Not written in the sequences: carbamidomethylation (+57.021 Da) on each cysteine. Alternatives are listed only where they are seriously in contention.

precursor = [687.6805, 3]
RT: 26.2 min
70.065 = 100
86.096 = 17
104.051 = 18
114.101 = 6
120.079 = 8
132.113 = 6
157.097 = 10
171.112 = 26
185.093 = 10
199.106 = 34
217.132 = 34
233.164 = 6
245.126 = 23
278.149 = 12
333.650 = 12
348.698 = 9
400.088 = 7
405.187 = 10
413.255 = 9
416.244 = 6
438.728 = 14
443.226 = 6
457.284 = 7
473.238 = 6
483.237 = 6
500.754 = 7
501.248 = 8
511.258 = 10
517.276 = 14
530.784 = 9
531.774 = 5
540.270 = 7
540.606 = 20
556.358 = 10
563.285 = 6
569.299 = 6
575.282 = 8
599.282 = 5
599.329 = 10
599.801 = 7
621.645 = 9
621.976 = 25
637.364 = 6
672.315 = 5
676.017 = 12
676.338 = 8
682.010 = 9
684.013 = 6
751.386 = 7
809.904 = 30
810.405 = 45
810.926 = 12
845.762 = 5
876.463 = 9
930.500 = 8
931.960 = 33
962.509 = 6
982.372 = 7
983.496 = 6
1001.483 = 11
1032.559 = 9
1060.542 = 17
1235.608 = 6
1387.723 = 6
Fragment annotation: y(5) at 751.386, y(8) at 1032.559, y(14)++ at 809.904, y(16)++ at 931.960, y(16)+++ at 621.645, b(2) at 199.106, b(4) at 443.226, b(3)-H2O at 278.149, a(2) at 171.112, precursor-NH3+++ at 682.010, immonium P at 70.065, immonium L/I at 86.096, immonium M at 104.051, immonium F at 120.079, y(14)++ 13C at 810.405
Candidate: PTPFPMSSPSPALDFWKR 60%
Observed mass: 2060.020 Da

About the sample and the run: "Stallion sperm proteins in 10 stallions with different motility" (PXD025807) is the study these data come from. The sample analysed here came from Equus caballus. Sample details: material: spermatozoa; method: reversed-phase UHPLC, positive ESI, Q-TOF, auto MS/MS, label-free. Proteolysis was carried out with trypsin. Note that fragmentation was by CID.